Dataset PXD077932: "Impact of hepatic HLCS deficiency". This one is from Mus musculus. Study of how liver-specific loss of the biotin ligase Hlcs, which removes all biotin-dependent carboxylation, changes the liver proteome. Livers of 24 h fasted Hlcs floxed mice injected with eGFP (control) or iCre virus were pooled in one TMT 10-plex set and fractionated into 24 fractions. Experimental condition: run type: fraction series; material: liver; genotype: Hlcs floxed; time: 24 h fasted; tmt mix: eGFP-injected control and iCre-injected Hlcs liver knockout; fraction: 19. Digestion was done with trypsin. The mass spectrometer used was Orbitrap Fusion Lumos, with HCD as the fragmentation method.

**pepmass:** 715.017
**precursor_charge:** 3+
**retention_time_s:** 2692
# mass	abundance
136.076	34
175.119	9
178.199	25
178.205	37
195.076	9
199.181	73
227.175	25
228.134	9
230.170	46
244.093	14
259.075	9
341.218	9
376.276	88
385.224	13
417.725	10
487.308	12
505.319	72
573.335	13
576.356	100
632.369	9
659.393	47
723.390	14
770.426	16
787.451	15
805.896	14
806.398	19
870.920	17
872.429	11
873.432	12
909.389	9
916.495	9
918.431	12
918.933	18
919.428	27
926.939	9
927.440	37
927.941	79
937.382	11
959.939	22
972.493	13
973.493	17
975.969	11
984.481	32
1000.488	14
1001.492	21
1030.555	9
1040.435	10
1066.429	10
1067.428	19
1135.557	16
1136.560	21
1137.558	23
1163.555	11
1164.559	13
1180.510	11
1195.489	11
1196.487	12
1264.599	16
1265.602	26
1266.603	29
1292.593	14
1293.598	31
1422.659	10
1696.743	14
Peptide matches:
#1 ILNEMRDQYEQM[Oxidation]AEK[TMT6plex], secure, 99%
Modified residues: oxidation on M12 and a TMT 6/10/11-plex tag on K15
Theoretical neutral mass: 2142.0288 Da
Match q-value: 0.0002
Measured neutral mass: 2142.029 Da
Order not shown by the fragments: E4-D7
Peak assignments:
mz,ion
136.076,imm Y
199.181,a2
227.175,b2
230.170,tag ion
341.218,b3
376.276,y1
487.308,y2-18
505.319,y2
576.356,y3
659.393,y4-64
723.390,y4
787.451,y5-64
872.429,b7
873.432,b7 isotope
916.495,y6-64
972.493,a8
1000.488,b8
1135.557,a9
1136.560,a9 isotope
1137.558,a9 2nd isotope
1163.555,b9
1164.559,b9 isotope
1264.599,a10
1292.593,b10